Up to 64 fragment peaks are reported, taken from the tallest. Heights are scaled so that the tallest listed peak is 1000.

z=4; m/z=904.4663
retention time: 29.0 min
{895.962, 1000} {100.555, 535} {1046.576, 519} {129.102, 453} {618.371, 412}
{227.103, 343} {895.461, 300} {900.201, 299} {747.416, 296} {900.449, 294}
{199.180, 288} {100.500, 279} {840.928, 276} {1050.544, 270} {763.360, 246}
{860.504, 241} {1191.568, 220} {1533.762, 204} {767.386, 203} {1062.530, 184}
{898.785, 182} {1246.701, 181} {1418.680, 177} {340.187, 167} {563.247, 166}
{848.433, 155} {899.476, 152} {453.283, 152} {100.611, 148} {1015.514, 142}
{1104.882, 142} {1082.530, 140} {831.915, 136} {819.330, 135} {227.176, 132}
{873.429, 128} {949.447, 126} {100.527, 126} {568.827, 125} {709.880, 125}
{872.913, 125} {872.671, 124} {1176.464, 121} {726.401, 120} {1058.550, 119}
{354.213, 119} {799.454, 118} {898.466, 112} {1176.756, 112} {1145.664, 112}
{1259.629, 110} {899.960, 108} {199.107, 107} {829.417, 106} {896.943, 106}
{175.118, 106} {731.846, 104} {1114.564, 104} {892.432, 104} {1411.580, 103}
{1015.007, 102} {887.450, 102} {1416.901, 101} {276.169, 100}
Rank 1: FRPETELVSAEQKAAFDRMQPELAAPVRDGQK
Probability: 0.60
Observed mass: 3613.836 Da
Peak assignments:
m/z 129.102: y1-H2O
m/z 799.454: y7
m/z 829.417: b15²⁺
m/z 896.943: y16-H2O²⁺
m/z 899.960: prec-H2O⁴⁺
m/z 900.201: prec-NH3⁴⁺
m/z 900.449: prec-NH3⁴⁺ isotope
m/z 1015.007: y18²⁺
m/z 1015.514: y18²⁺ isotope
m/z 1050.544: y19²⁺
m/z 1114.564: y20²⁺
m/z 1259.629: b11
Further peaks fit a co-eluting peptide: FKDGDTVWIEPFRAK/2 at m/z 904.97, with b2 276.169, b5 563.247, y5 618.371, y6 747.416, b7 763.360, y8 1046.576, b10 1191.568, y13 1533.762

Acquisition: Material from Akkermansia muciniphila ATCC BAA-835 was analysed. Conditions of this sample: strain: MucT (ATCC BAA-835); material: cells; medium: basal medium; treatment: vehicle control; time: 21 h. Digestion was done with trypsin. Fragmentation was carried out by HCD, with Orbitrap Exploris 480 as the instrument.